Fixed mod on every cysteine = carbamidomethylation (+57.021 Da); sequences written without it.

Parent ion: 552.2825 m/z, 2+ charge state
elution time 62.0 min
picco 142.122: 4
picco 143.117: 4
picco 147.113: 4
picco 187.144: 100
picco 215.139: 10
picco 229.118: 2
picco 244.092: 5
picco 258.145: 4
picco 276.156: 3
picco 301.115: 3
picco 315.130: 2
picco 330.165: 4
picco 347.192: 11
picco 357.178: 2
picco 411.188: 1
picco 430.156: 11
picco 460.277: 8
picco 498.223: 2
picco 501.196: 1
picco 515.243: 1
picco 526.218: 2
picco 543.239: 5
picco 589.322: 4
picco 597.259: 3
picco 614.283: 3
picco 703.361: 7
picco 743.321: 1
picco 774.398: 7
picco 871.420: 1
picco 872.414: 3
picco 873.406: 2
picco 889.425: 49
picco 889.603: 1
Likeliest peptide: TIDANELAEK
Conf.: firm
Runners-up: none found
Molecular formula: C46H78N12O19
Share of listed intensity explained: 89%
Species: Bdellovibrio bacteriovorus
Measured neutral mass: 1102.550 Da
Order taken from the database: T1-I2
Peak labels: 147.113 (y1); 187.144 (a2); 215.139 (b2); 229.118 (internal-ID); 244.092 (internal-NE); 258.145 (y2-H2O); 276.156 (y2); 301.115 (internal-DAN); 315.130 (internal-ANE); 330.165 (b3); 347.192 (y3); 357.178 (internal-NEL); 430.156 (internal-DANE); 460.277 (y4); 498.223 (b5-NH3); 515.243 (b5); 589.322 (y5); 703.361 (y6); 774.398 (y7); 871.420 (y8-H2O); 889.425 (y8)

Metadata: The sample: organism: Bdellovibrio bacteriovorus; material: cells; extract: whole cell extract; method: Q Exactive, HCD, 120 min gradient. The protease here was trypsin. Fragmented using HCD.